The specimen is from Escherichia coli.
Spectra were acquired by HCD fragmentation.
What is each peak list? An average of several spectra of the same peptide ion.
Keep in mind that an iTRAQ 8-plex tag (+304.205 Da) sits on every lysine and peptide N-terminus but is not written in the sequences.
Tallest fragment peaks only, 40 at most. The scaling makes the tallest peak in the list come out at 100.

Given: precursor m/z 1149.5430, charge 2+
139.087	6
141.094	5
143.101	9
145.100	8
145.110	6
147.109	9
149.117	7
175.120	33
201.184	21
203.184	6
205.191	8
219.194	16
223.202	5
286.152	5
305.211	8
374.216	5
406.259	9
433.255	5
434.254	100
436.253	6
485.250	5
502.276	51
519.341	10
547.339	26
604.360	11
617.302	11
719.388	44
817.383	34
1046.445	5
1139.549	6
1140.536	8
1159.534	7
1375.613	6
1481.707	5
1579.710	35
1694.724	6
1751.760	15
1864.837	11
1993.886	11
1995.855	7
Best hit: EIGN[+0.9840]GFSELNDAEDQAQR, probability 0.99
Elemental formula: C88[13C]7H148N27[15N]O38; Matched intensity: 77%; Backbone bonds with an ion: 12 of 17; From protein: Lysine--tRNA ligase (lysS, P0A8N3); Residues the ladder does not order: G5-F6, S7-E8, N10-D11, A12-E13, A16-Q17
Assigned peaks:
175.120 → y1
374.216 → y3
502.276 → y4
617.302 → y5
817.383 → y7
1046.445 → y9
1159.534 → y10
1375.613 → y12
1579.710 → y14
1694.724 → y15
1751.760 → y16
1864.837 → y17
434.254 → b1
547.339 → b2
604.360 → b3
719.388 → b4
1139.549 → b8
1481.707 → b11
286.152 → y2-17
485.250 → y4-17
406.259 → a1
519.341 → a2
1140.536 → parent-18^2
305.211 → intact tag